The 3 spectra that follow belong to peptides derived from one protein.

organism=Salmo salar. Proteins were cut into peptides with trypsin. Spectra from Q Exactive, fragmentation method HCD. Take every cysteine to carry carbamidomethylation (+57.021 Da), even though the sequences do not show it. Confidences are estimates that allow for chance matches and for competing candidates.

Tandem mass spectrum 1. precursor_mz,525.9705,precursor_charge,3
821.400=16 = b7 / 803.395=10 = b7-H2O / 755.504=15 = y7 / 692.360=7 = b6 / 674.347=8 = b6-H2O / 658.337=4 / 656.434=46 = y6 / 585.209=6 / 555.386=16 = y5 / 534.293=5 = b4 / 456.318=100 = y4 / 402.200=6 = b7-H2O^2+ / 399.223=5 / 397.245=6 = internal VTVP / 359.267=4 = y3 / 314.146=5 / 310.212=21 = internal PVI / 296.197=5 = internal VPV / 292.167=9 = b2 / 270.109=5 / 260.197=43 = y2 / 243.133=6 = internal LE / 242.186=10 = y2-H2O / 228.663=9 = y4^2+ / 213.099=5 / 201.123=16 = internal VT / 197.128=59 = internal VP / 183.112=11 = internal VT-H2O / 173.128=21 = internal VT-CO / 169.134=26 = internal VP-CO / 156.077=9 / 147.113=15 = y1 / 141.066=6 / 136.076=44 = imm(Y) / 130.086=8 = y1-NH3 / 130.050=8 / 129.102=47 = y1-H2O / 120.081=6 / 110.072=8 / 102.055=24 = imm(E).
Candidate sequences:
1) YKLEGTEVTVPVIK | 99%

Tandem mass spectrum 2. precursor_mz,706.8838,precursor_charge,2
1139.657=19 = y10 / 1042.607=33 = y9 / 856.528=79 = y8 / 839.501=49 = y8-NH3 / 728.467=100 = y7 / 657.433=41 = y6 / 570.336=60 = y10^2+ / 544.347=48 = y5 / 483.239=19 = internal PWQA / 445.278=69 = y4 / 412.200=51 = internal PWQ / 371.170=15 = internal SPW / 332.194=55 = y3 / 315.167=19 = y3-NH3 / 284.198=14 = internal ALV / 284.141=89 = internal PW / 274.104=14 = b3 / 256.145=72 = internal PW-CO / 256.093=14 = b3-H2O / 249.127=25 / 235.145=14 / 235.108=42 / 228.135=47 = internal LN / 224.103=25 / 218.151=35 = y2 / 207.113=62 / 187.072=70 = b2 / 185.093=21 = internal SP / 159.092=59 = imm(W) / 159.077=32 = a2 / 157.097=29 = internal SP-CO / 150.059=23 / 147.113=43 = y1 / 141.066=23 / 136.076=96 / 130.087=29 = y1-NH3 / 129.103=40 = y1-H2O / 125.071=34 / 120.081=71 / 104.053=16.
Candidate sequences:
1) GESPWQALVLNAK | 90%

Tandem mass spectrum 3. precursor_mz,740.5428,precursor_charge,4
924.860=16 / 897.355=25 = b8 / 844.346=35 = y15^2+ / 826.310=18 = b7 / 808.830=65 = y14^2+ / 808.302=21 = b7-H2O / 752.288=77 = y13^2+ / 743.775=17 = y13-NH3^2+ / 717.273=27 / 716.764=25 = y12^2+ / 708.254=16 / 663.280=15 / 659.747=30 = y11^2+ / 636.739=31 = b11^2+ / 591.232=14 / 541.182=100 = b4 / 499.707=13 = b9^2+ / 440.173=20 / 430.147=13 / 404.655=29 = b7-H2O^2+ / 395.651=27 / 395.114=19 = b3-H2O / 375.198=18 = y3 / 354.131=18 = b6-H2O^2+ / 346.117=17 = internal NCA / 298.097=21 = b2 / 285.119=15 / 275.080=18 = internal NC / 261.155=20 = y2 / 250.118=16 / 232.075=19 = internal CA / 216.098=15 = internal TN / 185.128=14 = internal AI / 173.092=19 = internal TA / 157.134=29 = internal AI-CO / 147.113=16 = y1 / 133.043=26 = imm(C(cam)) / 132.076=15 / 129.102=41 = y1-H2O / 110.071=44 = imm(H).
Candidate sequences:
1) HCDQPSTATNCAIANGGCDHECQNNK | 99%

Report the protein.
Vitamin K-dependent protein C (proc, A0A1S3LUK3).

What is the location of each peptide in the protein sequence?
HCDQPSTATNCAIANGGCDHECQNNK (118-143), GESPWQALVLNAK (203-215), YKLEGTEVTVPVIK (253-266).

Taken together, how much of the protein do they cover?
53 of 429 residues (12%).